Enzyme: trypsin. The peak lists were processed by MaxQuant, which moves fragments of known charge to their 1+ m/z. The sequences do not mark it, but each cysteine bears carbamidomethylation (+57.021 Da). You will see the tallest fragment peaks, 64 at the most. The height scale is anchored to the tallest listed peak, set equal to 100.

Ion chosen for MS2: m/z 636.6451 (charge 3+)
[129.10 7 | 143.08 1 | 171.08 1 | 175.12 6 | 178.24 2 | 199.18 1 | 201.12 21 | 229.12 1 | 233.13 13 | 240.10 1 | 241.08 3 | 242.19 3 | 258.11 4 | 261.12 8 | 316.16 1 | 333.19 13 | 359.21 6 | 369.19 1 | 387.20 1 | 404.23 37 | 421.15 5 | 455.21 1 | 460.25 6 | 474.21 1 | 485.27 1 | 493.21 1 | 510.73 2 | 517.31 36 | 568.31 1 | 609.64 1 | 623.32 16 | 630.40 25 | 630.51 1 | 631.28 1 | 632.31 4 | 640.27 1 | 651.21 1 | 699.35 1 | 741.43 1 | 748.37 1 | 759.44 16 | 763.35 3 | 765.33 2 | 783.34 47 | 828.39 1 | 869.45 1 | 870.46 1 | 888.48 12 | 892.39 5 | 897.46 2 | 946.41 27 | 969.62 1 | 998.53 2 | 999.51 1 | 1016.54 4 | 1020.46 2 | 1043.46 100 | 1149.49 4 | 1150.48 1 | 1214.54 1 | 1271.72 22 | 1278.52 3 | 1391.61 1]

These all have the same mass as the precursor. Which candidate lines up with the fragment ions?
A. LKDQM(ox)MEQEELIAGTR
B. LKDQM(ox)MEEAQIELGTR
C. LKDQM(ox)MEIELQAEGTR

Answer: A
The b and y ions that match come to 16 for A, 8 for B and 8 for C.

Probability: 98%
Peak annotations: [(175.12, "y1"), (333.19, "y3"), (404.23, "y4"), (517.31, "y5"), (630.40, "y6"), (759.44, "y7"), (888.48, "y8"), (1016.54, "y9"), (242.19, "b2"), (485.27, "b4"), (632.31, "b5"), (763.35, "b6"), (892.39, "b7"), (1020.46, "b8"), (510.73, "b8 2+"), (1149.49, "b9"), (316.16, "y3-NH3"), (387.20, "y4-NH3"), (741.43, "y7-H2O"), (998.53, "y9-H2O"), (999.51, "y9-NH3"), (568.31, "b5-CH4SO"), (699.35, "b6-CH4SO"), (828.39, "b7-CH4SO"), (1214.54, "b10-CH4SO")]